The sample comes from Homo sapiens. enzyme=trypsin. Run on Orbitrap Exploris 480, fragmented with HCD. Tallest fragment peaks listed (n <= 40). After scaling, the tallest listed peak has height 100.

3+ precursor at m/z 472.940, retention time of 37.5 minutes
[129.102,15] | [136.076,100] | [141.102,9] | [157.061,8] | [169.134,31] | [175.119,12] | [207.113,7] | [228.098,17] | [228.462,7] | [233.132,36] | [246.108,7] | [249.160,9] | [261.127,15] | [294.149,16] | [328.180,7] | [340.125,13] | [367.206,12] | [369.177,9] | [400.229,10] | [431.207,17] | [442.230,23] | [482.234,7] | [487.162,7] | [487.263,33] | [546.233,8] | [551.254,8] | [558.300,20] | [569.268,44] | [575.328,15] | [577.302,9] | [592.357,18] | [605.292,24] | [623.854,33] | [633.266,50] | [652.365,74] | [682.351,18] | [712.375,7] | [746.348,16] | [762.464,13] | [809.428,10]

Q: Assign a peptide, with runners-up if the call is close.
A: LGPLRAPGPASGPAR
Probability: 0.99
Competing matches: none found

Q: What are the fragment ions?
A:
175.119  y1
328.180  y7(2+)
400.229  y4
487.263  y5
558.300  y6
575.328  y12(2+)
592.357  int. PLRAPG
623.854  y13(2+)
652.365  y14(2+)
712.375  y8
762.464  b8
809.428  y9
Probably mixed in: M(+15.99)LSSAYISDHM(+15.99)K/3 at m/z 472.22, with b2 261.127, y2 294.149, y3 431.207, y4 546.233, y5 633.266, y6 746.348